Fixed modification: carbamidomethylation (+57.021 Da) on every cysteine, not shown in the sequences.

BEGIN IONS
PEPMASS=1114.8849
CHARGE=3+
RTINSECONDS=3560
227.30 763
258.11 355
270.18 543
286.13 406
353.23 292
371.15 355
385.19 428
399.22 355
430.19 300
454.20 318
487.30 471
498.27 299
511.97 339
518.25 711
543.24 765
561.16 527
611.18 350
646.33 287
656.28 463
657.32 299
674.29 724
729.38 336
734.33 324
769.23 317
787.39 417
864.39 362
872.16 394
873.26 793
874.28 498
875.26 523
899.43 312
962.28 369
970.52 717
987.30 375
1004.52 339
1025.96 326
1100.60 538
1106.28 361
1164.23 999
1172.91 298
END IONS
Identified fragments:
674.29	b_7
970.52	y_18++
518.25	y_5
656.28	b_7-H2O
787.39	b_8
864.39	y_16++
371.15	b_4
1004.52	y_10
734.33	y_7
1172.91	y_21++
353.23	b_4-H2O
646.33	a_7 or y_12++
Best hit: IIGSMTALIVQFEPDSPDHTWAQATDNGSIK (fairly high)
Mods: none
Monoisotopic mass: 3341.6238 Da
Precursor mass error: +2.7 ppm
Share of listed intensity explained: 29%
Bonds covered: 9 of 30
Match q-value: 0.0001
Measured neutral mass: 3341.633 Da
Residues the ladder does not order: I1-S4, M5-A7, I9-V10, Q11-E13, P14-D15, S16-W21, A22-A24, T25-D26, N27-K31

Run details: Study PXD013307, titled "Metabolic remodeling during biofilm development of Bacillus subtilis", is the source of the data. organism=Bacillus subtilis subsp. subtilis NCIB 3610 = ATCC 6051 = DSM 10. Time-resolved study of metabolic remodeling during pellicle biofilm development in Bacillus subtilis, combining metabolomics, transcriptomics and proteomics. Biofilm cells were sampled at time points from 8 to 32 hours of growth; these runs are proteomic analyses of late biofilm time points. The sample: strain: NCIB 3610; material: pellicle biofilm cells; time: 32 h. The proteins underwent trypsin digestion. Tandem mass spectra were obtained by HCD. Fragments were measured at unit resolution, so match them within 0.5 m/z.